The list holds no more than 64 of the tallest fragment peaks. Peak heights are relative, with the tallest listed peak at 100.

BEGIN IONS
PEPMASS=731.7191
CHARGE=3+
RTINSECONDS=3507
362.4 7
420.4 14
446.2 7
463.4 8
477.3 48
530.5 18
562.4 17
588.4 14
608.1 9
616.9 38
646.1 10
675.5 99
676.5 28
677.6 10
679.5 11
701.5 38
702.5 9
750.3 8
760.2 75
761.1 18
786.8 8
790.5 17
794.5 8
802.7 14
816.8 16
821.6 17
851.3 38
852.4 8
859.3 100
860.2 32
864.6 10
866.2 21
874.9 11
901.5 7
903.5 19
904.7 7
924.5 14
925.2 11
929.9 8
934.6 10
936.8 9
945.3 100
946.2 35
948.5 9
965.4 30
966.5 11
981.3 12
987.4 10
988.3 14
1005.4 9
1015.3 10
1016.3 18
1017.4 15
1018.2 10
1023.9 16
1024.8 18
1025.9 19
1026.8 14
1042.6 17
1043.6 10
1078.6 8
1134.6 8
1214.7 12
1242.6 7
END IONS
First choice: [iTRAQ8plex]-GDLC[Carbamidomethyl]ALAERLDIVAGC[Carbamidomethyl]R (near certain)
Modified residues: an iTRAQ 8-plex tag on the N-terminus, carbamidomethylation on C4 and carbamidomethylation on C16
Monoisotopic mass: 2192.1349 Da
Mass error: +0.3 ppm
Cleavages seen: 12 of 16
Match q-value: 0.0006
Protein match: Biogenesis of lysosome-related organelles complex 1 subunit 3 (Bloc1s3, D4A3V6)
Observed mass: 2192.135 Da
Peak assignments:
859.3  y15++
675.5  y6
760.2  b11++
477.3  b2
676.5  y6 iso1
866.2  b13++
903.5  y8
530.5  y9++
790.5  y7
821.6  b5
562.4  y5
1042.6  y9-NH3
816.8  b12++
802.7  y14++
646.1  b9++
934.6  b6
1043.6  y9-NH3 iso1
1134.6  b8
463.4  y4
362.4  b1
446.2  y4-NH3
901.5  b14++

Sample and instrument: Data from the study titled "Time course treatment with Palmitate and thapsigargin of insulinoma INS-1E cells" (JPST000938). Taxonomy: Rattus rattus. Rat INS-1E insulinoma cells were treated with palmitate or thapsigargin over a time course (0, 4, 16, 24 h) in biological duplicate, each set labelled with iTRAQ 8-plex. The study maps the beta-cell proteome response to lipotoxicity and ER stress. The sample: material: INS-1E insulinoma cells; strain: INS-1E. Proteolysis was carried out with trypsin. Fragmentation: CID; instrument: LTQ Orbitrap Velos. Fragment m/z values are accurate only to about 0.5.